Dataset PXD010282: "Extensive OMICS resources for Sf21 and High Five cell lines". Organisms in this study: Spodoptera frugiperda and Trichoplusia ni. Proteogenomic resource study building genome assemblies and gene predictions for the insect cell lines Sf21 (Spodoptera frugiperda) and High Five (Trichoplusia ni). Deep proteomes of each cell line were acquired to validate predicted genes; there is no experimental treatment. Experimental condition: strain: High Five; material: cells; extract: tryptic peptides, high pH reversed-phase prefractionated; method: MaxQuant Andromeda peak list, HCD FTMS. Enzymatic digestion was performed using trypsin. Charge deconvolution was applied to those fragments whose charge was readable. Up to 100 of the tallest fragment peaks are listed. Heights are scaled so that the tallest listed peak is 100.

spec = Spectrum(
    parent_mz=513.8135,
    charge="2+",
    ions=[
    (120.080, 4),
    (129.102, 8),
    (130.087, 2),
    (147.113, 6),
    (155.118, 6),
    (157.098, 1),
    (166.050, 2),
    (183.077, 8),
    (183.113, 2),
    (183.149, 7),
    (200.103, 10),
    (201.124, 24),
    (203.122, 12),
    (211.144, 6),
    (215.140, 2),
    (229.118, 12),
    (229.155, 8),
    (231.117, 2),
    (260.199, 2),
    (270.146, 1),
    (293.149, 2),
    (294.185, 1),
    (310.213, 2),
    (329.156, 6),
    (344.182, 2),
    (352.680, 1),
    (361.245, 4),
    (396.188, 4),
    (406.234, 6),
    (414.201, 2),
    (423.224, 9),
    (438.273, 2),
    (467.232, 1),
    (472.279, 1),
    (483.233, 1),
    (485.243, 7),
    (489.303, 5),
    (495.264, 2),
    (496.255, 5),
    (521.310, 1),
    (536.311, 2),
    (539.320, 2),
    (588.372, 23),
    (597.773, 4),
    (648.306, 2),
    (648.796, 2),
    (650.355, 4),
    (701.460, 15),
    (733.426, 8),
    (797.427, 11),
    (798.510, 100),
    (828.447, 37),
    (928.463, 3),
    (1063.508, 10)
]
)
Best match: VEPLVQTLK
Confidence in the match: probable
Competing matches: VEPLVQTIK - outside chance
Theoretical neutral mass: 1025.6121 Da; Mass error: +0.3 ppm; Matched intensity: 54%; Order taken from the database: V1-E2
Annotated peaks for the leading candidate:
- 129.102: y1-H2O
- 130.087: y1-NH3
- 147.113: y1
- 183.149: internal PL-CO
- 201.124: a2
- 211.144: internal PL
- 215.140: internal TL
- 229.118: b2
- 260.199: y2
- 310.213: internal PLV
- 361.245: y3
- 438.273: internal PLVQ
- 472.279: y4-NH3
- 489.303: y4
- 539.320: internal PLVQT
- 588.372: y5
- 701.460: y6
- 798.510: y7